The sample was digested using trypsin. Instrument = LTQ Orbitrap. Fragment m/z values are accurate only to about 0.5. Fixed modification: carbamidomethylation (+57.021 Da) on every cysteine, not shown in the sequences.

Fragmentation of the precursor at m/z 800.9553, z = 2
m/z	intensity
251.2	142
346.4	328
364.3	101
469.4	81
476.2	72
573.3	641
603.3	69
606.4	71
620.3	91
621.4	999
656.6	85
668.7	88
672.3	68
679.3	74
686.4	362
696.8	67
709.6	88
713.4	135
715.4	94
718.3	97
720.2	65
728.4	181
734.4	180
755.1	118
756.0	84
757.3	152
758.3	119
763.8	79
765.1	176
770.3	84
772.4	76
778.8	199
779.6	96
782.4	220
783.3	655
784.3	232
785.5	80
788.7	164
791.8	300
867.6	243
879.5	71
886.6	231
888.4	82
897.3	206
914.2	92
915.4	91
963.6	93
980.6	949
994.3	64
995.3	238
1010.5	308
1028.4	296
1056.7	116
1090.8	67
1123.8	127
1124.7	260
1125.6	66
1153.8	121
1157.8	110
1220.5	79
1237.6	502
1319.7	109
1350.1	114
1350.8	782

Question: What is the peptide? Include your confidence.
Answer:
- HLIIENFIPLEEK[Label:13C(6)] (prob. 99%)

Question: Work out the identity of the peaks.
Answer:
  251.2 b2
  364.3 b3
  603.3 y5-H2O
  606.4 b5
  621.4 y5
  734.4 y6
  791.8 p-H2O 2+
  867.6 b7
  963.6 b8-NH3
  980.6 b8
  1124.7 y9
  1125.6 y9 13C
  1220.5 y10-NH3
  1237.6 y10
  1319.7 b11
  1350.8 y11